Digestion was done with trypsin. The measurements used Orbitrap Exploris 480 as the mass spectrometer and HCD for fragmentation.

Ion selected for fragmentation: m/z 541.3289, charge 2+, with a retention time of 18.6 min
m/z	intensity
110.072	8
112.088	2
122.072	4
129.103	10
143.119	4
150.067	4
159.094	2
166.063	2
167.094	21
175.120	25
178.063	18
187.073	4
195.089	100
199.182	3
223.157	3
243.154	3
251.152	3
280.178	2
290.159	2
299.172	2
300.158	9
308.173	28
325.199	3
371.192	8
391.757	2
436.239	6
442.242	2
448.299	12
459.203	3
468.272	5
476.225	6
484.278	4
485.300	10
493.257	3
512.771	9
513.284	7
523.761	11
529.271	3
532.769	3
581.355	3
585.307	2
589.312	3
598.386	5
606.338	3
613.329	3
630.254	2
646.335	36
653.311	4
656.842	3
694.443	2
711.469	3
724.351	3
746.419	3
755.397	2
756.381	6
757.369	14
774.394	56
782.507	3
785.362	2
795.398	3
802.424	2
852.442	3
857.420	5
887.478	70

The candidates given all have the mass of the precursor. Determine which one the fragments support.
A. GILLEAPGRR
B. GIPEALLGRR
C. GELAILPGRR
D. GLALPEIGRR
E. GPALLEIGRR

Candidate C, GELAILPGRR. Matches (b and y ions) = 2 for A, 1 for B, 11 for C, 1 for D and 1 for E.

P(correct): 0.99
Fragment assignments:
mz,ion
112.09,imm. R-NH3
175.12,y1
187.07,b2
300.16,b3
371.19,b4
391.76,y7++
448.30,y8++
468.27,y4-NH3
484.28,b5
485.30,y4
581.36,y5-NH3
598.39,y5
694.44,y6-NH3
711.47,y6
782.51,y7
Probable second peptide in the scan: GHIQGIWDR (2+, m/z 541.28): b2 195.09, b3 308.17, b5 493.26, y4 589.31, b6 606.34, y5 646.34, y6 774.39, y7 887.48